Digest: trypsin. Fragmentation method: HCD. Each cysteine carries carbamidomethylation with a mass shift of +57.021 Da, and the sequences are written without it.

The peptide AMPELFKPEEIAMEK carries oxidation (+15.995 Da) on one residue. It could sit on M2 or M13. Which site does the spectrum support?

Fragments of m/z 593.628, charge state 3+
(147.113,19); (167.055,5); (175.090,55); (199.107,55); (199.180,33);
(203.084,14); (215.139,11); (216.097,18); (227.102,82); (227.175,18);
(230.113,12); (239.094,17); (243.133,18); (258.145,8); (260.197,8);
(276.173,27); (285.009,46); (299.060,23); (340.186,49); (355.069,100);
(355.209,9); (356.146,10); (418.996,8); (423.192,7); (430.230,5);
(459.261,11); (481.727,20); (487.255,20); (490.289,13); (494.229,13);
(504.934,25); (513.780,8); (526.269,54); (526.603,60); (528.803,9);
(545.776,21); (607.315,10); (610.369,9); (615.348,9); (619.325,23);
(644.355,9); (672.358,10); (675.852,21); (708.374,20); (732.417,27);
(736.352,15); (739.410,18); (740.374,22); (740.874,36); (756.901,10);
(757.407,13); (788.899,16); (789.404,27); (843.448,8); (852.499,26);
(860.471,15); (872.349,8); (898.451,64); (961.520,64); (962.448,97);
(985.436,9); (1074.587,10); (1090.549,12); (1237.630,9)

AMPELFKPEEIAM(+15.99)EK, with M13 as the site. Ion(s) y9++ at 545.776, y12++ at 740.374 and y8 at 962.448: match for M13, no match for M2.

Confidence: 99%
Ion assignments: y1 at 147.11, a2 at 175.09, b2 at 203.08, y2-H2O at 258.15, internal-PEL at 340.19, internal-PEE at 356.15, y3 at 423.19, y4-CH4SO at 430.23, y8++ at 481.73, internal-PELF at 487.26, y4 at 494.23, y9-CH4SO++ at 513.78, y13+++ at 526.27, y13+++ isotope at 526.60, y9++ at 545.78, y5 at 607.32, internal-PELFK at 615.35, y6-CH4SO at 672.36, y11++ at 675.85, y12-CH4SO++ at 708.37, y6 at 736.35, y12++ at 740.37, y12++ isotope at 740.87, y13-CH4SO++ at 756.90, y13-CH4SO++ isotope at 757.41, y13++ at 788.90, y13++ isotope at 789.40, y8-CH4SO at 898.45, y8 at 962.45, y9 at 1090.55, y10 at 1237.63